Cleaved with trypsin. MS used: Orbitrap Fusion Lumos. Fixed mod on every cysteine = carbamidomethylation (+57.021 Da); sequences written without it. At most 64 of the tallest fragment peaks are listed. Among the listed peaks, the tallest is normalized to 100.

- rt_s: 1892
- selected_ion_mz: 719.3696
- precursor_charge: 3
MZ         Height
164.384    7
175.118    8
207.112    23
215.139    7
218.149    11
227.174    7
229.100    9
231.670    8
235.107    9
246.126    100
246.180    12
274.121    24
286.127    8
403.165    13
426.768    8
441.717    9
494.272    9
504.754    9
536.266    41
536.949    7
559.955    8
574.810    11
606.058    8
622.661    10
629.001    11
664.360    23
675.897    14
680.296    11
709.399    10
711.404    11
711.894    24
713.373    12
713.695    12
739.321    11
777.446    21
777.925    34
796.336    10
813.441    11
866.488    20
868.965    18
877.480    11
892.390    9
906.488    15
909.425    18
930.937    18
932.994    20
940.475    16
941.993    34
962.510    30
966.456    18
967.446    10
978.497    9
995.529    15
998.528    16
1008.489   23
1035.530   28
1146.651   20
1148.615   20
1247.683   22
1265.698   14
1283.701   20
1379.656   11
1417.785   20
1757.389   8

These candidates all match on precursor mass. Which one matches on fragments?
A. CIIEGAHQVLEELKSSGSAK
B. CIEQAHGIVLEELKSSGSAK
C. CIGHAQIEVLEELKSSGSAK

B; CIEQAHGIVLEELKSSGSAK.

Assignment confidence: 99%
Marked peaks:
218.149  y2
536.266  y6
664.360  y7
777.446  y8
906.488  y9
1035.530  y10
1148.615  y11
574.810  y11++
1247.683  y12
1417.785  y14
709.399  y14++
777.925  y15++
813.441  y16++
877.480  y17++
941.993  y18++
998.528  y19++
274.121  b2
403.165  b3
739.321  b6
796.336  b7
909.425  b8
1008.489  b9
504.754  b9++
1379.656  b12
868.965  y17-NH3++
932.994  y18-H2O++
892.390  b8-NH3
246.126  a2
713.373  precursor-H2O+++
713.695  precursor-NH3+++